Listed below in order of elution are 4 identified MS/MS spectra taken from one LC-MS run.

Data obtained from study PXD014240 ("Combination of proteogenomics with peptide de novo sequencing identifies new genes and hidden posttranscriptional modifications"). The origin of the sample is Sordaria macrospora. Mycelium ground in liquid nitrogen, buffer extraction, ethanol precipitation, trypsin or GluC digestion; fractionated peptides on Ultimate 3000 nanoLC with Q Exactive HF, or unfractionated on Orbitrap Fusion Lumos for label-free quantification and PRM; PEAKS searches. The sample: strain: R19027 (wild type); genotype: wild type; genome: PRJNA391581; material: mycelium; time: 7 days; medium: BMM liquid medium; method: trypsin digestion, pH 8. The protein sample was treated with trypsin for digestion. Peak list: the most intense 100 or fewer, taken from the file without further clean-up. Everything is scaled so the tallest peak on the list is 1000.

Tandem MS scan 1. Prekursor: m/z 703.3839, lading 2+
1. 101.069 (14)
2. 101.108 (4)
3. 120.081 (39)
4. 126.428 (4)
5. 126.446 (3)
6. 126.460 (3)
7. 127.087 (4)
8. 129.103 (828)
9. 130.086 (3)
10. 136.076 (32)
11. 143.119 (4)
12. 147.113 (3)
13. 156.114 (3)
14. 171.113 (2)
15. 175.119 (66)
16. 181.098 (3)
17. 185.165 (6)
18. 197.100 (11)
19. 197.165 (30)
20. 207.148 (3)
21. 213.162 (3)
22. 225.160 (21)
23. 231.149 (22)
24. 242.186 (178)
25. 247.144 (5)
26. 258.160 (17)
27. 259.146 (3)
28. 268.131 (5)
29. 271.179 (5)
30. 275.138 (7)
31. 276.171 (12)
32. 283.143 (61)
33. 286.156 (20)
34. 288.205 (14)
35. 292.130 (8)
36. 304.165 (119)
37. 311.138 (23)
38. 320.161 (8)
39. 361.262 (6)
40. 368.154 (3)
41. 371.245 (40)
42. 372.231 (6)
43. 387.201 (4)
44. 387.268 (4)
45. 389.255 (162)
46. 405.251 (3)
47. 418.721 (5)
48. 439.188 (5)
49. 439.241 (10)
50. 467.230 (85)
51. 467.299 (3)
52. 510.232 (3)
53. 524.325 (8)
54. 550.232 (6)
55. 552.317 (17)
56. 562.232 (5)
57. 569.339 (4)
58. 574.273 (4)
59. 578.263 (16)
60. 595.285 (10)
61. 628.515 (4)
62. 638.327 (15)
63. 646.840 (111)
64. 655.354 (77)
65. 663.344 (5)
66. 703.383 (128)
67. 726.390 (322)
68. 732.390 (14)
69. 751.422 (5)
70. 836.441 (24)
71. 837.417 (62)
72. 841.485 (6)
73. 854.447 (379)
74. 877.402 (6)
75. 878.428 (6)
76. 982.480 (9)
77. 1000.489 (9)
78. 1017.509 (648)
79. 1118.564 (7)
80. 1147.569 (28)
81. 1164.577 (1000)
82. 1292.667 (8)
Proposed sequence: IKFYQAD(-h2o)GNVLR - 0.85
Formula: C65H100N18O17 | Cleavages seen: 9 of 11 | Species: Sordaria macrospora | Measured neutral mass: 1404.753 Da
Ion assignments: 101.069 is immonium Q | 101.108 is immonium K | 120.081 is immonium F | 136.076 is immonium Y | 175.119 is y(1) | 185.165 is internal VL-CO | 213.162 is internal VL | 225.160 is b(2)-NH3 | 242.186 is b(2) | 271.179 is y(2)-NH3 | 276.171 is internal KF | 283.143 is internal FY-CO | 288.205 is y(2) | 292.130 is internal YQ | 311.138 is internal FY | 361.262 is a(3) | 368.154 is internal D(-h2o)GNV | 371.245 is b(3)-H2O | 372.231 is b(3)-NH3 | 387.268 is y(3) | 389.255 is b(3) | 418.721 is y(8)-H2O 2+ | 510.232 is internal FYQA | 524.325 is a(4) | 552.317 is b(4) | 638.327 is y(6)-NH3 | 646.840 is y(11) 2+ | 655.354 is y(6) | 663.344 is b(5)-NH3 | 703.383 is precursor 2+ | 726.390 is y(7) | 836.441 is y(8)-H2O | 837.417 is y(8)-NH3 | 854.447 is y(8) | 1000.489 is y(9)-NH3 | 1017.509 is y(9) | 1118.564 is b(10) | 1164.577 is y(10) | 1292.667 is y(11)

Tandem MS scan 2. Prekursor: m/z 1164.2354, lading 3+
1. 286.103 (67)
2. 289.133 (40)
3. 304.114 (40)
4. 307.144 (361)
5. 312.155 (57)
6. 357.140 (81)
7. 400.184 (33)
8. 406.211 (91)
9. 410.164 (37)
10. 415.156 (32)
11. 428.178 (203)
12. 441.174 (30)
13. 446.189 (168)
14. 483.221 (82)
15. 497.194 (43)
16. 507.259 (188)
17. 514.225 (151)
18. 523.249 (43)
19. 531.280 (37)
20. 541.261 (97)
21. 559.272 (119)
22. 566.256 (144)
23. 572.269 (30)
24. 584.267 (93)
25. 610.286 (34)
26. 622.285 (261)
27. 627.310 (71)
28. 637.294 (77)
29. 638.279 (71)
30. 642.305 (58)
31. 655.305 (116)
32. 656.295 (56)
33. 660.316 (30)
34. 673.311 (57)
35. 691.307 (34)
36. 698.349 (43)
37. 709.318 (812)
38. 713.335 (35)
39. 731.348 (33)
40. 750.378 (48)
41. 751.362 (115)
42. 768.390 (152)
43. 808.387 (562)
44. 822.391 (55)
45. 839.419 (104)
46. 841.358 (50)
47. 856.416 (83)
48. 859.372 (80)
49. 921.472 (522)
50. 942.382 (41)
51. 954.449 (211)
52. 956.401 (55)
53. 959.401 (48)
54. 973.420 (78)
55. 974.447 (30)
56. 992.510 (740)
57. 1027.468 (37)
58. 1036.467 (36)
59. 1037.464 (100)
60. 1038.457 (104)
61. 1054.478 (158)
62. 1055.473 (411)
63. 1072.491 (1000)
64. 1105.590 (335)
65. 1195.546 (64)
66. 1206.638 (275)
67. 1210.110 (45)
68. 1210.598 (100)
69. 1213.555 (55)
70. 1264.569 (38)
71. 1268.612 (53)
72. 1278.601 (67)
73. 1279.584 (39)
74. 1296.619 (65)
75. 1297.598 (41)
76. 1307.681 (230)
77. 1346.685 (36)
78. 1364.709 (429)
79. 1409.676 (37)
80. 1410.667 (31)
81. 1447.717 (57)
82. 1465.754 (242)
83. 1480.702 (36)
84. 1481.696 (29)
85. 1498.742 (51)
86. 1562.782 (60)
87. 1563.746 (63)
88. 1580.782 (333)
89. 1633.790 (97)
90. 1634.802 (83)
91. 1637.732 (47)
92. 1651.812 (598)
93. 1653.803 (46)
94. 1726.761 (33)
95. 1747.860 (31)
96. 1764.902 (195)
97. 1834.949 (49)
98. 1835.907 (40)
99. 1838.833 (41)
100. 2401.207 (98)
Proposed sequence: SESAAINGENVPVDGNTAIADTGTTLALVSDTVC(cam)K - 0.99
Formula: C144H240N40O58S | Cleavages seen: 24 of 34 | Species: Sordaria macrospora | Measured neutral mass: 3489.684 Da
Ion assignments: 286.103 is b(3)-H2O | 289.133 is y(2)-H2O | 304.114 is b(3) | 307.144 is y(2) | 312.155 is internal PVD | 357.140 is b(4)-H2O | 400.184 is internal GENV | 406.211 is y(3) | 415.156 is internal NGEN | 428.178 is b(5)-H2O | 446.189 is b(5) | 483.221 is internal PVDGN | 507.259 is y(4) | 531.280 is a(6) | 541.261 is b(6)-H2O | 559.272 is b(6) | 584.267 is internal PVDGNT | 622.285 is y(5) | 655.305 is b(7)-H2O | 673.311 is b(7) | 691.307 is y(6)-H2O | 709.318 is y(6) | 808.387 is y(7) | 859.372 is b(9) | 921.472 is y(8) | 956.401 is b(10)-NH3 | 973.420 is b(10) | 992.510 is y(9) | 1054.478 is b(11)-H2O | 1055.473 is b(11)-NH3 | 1072.491 is b(11) | 1105.590 is y(10) | 1206.638 is y(11) | 1210.110 is y(24) 2+ | 1268.612 is b(13) | 1307.681 is y(12) | 1346.685 is y(13)-H2O | 1364.709 is y(13) | 1465.754 is y(14) | 1562.782 is y(15)-H2O | 1563.746 is y(15)-NH3 | 1580.782 is y(15) | 1637.732 is b(17)-H2O | 1651.812 is y(16) | 1747.860 is y(17)-NH3 | 1764.902 is y(17) | 2401.207 is y(24)-H2O

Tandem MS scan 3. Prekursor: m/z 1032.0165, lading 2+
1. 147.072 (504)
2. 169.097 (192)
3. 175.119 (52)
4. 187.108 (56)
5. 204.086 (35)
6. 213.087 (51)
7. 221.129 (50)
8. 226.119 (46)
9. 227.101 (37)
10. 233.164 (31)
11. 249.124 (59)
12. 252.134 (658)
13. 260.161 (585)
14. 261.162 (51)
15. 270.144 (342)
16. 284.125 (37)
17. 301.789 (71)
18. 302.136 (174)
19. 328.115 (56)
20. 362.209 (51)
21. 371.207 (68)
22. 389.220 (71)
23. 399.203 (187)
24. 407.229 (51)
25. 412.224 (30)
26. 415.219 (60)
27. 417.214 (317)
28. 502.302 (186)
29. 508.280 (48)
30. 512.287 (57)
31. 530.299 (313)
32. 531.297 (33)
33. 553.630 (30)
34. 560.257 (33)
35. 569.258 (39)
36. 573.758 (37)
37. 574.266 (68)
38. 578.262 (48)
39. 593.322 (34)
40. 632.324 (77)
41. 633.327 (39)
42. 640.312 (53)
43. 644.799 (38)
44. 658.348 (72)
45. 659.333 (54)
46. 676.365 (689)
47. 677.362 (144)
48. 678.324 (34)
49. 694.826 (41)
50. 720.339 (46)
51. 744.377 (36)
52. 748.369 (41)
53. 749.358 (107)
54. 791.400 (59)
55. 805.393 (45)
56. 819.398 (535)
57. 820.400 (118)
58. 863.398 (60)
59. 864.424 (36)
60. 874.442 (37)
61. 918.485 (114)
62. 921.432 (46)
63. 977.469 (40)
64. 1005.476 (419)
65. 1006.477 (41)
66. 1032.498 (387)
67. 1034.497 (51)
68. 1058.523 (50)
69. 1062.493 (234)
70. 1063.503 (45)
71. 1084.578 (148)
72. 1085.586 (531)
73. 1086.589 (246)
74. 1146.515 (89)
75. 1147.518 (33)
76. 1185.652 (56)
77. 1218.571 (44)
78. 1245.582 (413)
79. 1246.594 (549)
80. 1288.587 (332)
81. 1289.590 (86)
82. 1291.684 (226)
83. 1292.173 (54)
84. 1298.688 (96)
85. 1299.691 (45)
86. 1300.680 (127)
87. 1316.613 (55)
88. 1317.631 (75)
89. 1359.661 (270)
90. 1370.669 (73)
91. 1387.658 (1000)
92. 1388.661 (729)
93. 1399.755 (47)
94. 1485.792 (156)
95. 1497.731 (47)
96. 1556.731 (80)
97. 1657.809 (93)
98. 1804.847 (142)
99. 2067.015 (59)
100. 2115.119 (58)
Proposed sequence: AAPDN(deam)LHVWGPEVPATFLQ - 0.95
Formula: C96H139N23O28 | Cleavages seen: 9 of 18 | Species: Sordaria macrospora | Measured neutral mass: 2062.018 Da
Ion assignments: 252.134 is internal PAT-H2O | 260.161 is y(2) | 261.162 is y(2) isotope | 270.144 is internal PAT | 284.125 is internal APD | 328.115 is internal PDN(deam) | 362.209 is internal TFL | 389.220 is y(3)-H2O | 407.229 is y(3) | 417.214 is internal PATF | 508.280 is y(4) | 530.299 is internal PATFL | 644.799 is b(12) 2+ | 658.348 is y(6)-H2O | 659.333 is y(6)-NH3 | 676.365 is y(6) | 720.339 is b(7) | 791.400 is a(8) | 819.398 is b(8) | 820.400 is b(8) isotope | 1005.476 is b(9) | 1006.477 is b(9) isotope | 1034.497 is a(10) | 1062.493 is b(10) | 1063.503 is b(10) isotope | 1288.587 is b(12) | 1289.590 is b(12) isotope | 1359.661 is a(13) | 1387.658 is b(13) | 1388.661 is b(13) isotope

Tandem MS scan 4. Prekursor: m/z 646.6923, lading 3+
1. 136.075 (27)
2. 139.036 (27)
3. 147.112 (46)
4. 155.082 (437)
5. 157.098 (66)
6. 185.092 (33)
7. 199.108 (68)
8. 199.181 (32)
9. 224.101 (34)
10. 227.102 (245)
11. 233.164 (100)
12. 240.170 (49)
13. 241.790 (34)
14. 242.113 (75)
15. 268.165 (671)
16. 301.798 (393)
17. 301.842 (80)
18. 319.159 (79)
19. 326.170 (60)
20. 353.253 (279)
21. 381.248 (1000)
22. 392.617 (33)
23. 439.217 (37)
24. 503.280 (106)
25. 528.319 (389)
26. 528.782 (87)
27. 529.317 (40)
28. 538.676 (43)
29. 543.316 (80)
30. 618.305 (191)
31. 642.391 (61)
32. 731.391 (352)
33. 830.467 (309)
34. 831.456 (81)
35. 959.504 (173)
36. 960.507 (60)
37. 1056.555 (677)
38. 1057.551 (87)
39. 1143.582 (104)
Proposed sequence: (+26)-AGLIFIGPSPEVIDALGDK - 0.90
Cleavages seen: 13 of 18 | Species: Sordaria macrospora | Measured neutral mass: 1937.055 Da
Ion assignments: 147.112 is y(1) | 155.082 is b(2) | 157.098 is internal PS-CO | 185.092 is internal PS | 199.108 is internal PE-CO | 224.101 is internal GPS-H2O | 227.102 is internal PE | 240.170 is a(3) | 242.113 is internal GPS | 268.165 is b(3) | 319.159 is y(3) | 326.170 is internal PEV | 353.253 is a(4) | 381.248 is b(4) | 503.280 is y(5) | 528.319 is b(5) | 528.782 is y(10) 2+ | 618.305 is y(6) | 731.391 is y(7) | 830.467 is y(8) | 959.504 is y(9) | 960.507 is y(9) isotope | 1056.555 is y(10) | 1057.551 is y(10) isotope | 1143.582 is y(11)